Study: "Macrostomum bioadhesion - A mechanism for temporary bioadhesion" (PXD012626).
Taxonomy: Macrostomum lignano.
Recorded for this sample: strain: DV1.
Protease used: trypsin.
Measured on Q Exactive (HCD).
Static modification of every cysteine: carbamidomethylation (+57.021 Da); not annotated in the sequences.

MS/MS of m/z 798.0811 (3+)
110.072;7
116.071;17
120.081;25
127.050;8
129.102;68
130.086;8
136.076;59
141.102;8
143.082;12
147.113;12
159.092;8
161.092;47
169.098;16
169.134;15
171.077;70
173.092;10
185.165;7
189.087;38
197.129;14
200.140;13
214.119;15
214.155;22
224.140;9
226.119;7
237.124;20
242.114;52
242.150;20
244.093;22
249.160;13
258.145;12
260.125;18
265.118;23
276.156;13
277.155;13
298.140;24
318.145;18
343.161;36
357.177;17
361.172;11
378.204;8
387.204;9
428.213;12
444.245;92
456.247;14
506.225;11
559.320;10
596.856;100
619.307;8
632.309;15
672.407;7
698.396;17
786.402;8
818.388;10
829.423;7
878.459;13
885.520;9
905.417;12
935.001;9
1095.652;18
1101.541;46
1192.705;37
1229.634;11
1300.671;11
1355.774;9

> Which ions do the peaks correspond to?
129.102 is y(1)-H2O, 130.086 is y(1)-NH3, 136.076 is imm Y, 141.102 is int PA-CO, 147.113 is y(1), 159.092 is imm W, 161.092 is a(2), 169.098 is int PA, 169.134 is int PV-CO, 171.077 is b(2)-H2O, 173.092 is int AT, 189.087 is b(2), 197.129 is int PV, 200.140 is int AK, 214.119 is int VN, 237.124 is int TY-CO, 242.114 is b(3)-H2O, 244.093 is int NE, 249.160 is int YI-CO, 258.145 is y(2)-H2O, 260.125 is b(3), 265.118 is int TY, 276.156 is y(2), 277.155 is int YI, 298.140 is int PAE, 343.161 is b(4)-H2O, 357.177 is int NEL, 361.172 is b(4), 378.204 is int TYI, 428.213 is int NELA, 444.245 is y(4), 456.247 is int IVNE, 506.225 is b(5)-H2O, 619.307 is b(6)-H2O, 632.309 is y(6), 818.388 is y(7), 878.459 is y(16)²⁺, 905.417 is y(8), 935.001 is y(17)²⁺, 1101.541 is y(10), 1229.634 is y(11), 1300.671 is y(12)

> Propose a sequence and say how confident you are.
TSATYIVNELAKPVSWGMPAEK [99%]
Probably co-isolated: QIYPPINVLPSLSR, 2+, precursor 798.96. Ions: 242.150 is b(2), 559.320 is y(5), 672.407 is y(6), 885.520 is y(8), 1095.652 is y(10), 1192.705 is y(11), 1355.774 is y(12)